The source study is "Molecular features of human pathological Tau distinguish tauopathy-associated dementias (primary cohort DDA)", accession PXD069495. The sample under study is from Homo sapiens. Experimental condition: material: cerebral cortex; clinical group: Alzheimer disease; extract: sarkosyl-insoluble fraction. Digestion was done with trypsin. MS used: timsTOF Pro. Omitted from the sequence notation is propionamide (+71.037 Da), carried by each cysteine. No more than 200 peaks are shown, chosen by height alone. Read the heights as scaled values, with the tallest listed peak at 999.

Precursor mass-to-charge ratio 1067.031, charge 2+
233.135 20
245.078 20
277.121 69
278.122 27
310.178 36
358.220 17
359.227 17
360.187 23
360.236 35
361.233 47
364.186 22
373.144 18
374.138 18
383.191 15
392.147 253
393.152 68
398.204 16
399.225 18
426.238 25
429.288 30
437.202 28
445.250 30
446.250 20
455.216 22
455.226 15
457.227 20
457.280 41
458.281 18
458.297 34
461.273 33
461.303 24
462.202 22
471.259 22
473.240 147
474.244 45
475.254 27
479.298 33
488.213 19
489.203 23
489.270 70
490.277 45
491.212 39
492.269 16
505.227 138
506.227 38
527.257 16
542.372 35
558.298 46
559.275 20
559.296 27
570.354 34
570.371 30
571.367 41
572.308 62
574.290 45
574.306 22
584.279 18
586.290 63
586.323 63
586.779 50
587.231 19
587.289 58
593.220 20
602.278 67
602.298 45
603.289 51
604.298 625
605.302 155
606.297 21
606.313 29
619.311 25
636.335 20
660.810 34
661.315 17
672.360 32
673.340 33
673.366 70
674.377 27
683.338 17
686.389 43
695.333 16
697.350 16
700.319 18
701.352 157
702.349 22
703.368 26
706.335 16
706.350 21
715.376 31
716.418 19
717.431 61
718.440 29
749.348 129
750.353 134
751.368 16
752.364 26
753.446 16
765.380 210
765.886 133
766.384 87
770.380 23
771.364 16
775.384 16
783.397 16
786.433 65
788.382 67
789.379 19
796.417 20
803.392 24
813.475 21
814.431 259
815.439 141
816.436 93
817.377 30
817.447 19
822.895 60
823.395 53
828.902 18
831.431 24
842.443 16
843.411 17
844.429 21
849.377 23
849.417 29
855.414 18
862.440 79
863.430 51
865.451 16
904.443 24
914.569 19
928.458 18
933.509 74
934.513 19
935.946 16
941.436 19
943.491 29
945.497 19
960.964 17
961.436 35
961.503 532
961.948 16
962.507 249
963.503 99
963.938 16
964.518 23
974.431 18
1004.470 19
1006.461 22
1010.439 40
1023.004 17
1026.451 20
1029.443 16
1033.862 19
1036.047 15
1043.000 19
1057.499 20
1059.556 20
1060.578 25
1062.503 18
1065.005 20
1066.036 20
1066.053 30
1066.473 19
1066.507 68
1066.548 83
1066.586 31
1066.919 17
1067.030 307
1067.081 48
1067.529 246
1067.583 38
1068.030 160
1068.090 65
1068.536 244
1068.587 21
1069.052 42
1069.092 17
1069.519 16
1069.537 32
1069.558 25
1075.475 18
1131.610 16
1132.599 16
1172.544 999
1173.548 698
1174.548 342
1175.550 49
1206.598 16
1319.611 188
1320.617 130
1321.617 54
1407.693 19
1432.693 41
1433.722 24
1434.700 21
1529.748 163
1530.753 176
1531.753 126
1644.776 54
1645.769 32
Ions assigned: y2 +YK at 310.178; y3 +Y at 473.240; y4 +L at 586.323; y6 +DS at 788.382; y8 +TD at 1004.470; y10 +PA at 1172.544; y10++ at 586.779; y11 +F at 1319.611; y12 +L at 1432.693; y13 +P at 1529.748; y13++ at 765.380; y14 +D at 1644.776; y14++ at 822.895; b4 at 489.270; b5 +D at 604.298; b6 +P at 701.352; b7 +L at 814.431; b8 +F at 961.503; y3-H2O at 455.226; y6-H2O at 770.380; y6-NH3 at 771.364; b4-H2O at 471.259; b5-H2O at 586.290; b6-H2O at 683.338; b7-H2O at 796.417; b8-H2O at 943.491; a4 at 461.273; a8 at 933.509; precursor++ at 1067.030; int(ED) at 245.078; int(SLY) at 364.186; int(FED-H2O) at 374.138; int(FED) at 392.147; int(EDPL) at 455.216; int(LFED) at 505.227; int(PATDDS) at 587.231; int(FED) iso1 at 393.152; y3 iso1 at 474.244; b4 iso1 at 490.277; int(LFED) iso1 at 506.227; b5 iso1 at 605.302; y13++ iso1 at 765.886; y13++ iso2 at 766.384; y6 iso1 at 789.379; b7 iso1 at 815.439; b7 iso2 at 816.436; y14++ iso1 at 823.395; a8 iso1 at 934.513; b8 iso1 at 962.507; b8 iso2 at 963.503; precursor++ iso1 at 1067.529; precursor++ iso2 at 1068.030; precursor++ iso3 at 1068.536; y10 iso1 at 1173.548; y10 iso2 at 1174.548; y10 iso3 at 1175.550; y11 iso1 at 1320.617; y11 iso2 at 1321.617; y13 iso1 at 1530.753; y13 iso2 at 1531.753; y14 iso1 at 1645.769
Assignment: VLFEDPLFPATDDSLYYK
Confidence in the match: 0.99
Modified residues: none; Theoretical neutral mass: 2132.0354 Da; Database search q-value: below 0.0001; Taxon: Homo sapiens; Order not fixed by the main ion series: V1-E4, P9-A10, T11-D12, D13-S14, Y17-K18